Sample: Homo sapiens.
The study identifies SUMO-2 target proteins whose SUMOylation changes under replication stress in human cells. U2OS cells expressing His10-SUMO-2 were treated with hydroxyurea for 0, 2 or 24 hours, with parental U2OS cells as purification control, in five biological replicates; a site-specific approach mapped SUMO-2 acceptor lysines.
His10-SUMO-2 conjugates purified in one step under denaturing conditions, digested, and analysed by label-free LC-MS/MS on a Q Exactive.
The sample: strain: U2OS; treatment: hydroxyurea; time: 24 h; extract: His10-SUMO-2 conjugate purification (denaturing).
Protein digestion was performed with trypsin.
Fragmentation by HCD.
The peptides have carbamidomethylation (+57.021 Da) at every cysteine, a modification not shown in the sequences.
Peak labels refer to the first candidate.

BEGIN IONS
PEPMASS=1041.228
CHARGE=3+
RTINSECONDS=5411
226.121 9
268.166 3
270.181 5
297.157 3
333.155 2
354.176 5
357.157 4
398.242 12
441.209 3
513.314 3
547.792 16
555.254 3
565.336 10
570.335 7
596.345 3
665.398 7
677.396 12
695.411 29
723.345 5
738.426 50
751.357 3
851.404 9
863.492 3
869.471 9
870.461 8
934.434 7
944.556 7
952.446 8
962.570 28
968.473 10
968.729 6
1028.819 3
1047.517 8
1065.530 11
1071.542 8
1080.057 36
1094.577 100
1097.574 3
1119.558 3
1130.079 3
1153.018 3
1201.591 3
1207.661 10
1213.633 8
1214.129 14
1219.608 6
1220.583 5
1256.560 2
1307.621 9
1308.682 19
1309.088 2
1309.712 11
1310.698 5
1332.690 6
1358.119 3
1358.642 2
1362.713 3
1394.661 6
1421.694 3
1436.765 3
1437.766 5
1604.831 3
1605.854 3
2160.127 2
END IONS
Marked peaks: y4 (513.314) | y5 +G (570.335) | y7 +PA (738.426) | y8 +M (869.471) | y10 +PQ (1094.577) | y10++ (547.792) | y11 +L (1207.661) | y13 +QT (1436.765) | y21++ (1080.057) | y24++ +PAV (1213.633) | b3 +VVA (270.181) | b4 +Q (398.242) | b7 +PSL (695.411) | b9 +PA (863.492) | b10 +V (962.570) | y21-NH3++ (1071.542) | b7-H2O (677.396) | b10-H2O (944.556) | internal QP (226.121) | internal PAV (268.166) | internal AQP (297.157) | internal PQQ (354.176) | internal PQM (357.157) | internal PQQS (441.209) | internal PQQSGG (555.254) | internal PSLPAV (565.336) | y24++ M+1 (1214.129) | y13 M+1 (1437.766)
Shortlist:
1) VVAQPSLPAVPQQSGGPAQTLPQMPAGPQIR selected as M+1 - very likely
Mods: none
Molecular formula: C137H226N40O41S
Calculated mass: 3119.6550 Da
Share of listed intensity explained: 67%
Cleavages seen: 12 of 30
Organism: Homo sapiens
Stretches of unproven order: V1-A3, P5-L7, P8-A9, P11-A18, Q19-T20, P22-Q23, P25-A26, P28-R31